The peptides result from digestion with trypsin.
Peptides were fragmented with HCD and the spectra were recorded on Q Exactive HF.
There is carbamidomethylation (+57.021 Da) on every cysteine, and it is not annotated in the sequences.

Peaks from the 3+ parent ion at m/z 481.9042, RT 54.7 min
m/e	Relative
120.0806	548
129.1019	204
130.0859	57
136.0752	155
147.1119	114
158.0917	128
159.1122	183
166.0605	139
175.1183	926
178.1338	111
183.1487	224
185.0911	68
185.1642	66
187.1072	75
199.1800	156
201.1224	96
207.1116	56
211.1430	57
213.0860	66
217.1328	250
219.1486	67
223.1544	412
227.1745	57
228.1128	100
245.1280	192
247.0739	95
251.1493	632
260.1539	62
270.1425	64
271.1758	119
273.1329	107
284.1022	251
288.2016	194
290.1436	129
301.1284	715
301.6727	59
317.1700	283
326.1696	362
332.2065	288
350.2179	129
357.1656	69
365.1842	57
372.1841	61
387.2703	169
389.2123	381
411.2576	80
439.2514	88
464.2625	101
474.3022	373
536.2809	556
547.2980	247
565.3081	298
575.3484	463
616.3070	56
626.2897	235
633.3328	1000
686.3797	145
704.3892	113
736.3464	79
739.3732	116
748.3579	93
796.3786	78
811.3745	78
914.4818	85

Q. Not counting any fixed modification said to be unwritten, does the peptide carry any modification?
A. No, nothing to report.

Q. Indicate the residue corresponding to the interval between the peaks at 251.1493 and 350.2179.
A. The difference is 99.0686, which corresponds to valine (V), residue mass 99.0684.

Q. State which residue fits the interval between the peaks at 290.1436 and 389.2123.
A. With a residue mass of 99.0684, valine (V) matches the gap of 99.0687.

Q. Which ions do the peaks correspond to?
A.
175.12  y1
290.14  y2
389.21  y3
536.28  y4
633.33  y5
317.17  y5^2
748.36  y6
251.15  b2
350.22  b3
464.26  b5
565.31  b6
811.37  b8
158.09  y1-NH3
372.18  y3-NH3
616.31  y5-NH3
332.21  b3-H2O
547.30  b6-H2O
626.29  b12-H2O^2
223.15  a2
185.09  int. DP-CO
213.09  int. DP
217.13  int. PF-CO
245.13  int. PF
247.07  int. MD
120.08  immonium F

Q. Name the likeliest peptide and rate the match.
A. HLVGGTMDPFVDR, very strong, 99%

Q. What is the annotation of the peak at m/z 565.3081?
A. That peak, m/z 565.3081, is b6: the first 6 residues (HLVGGT), charge 1+.

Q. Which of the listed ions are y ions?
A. y1, y2, y3, y4, y5 and y6.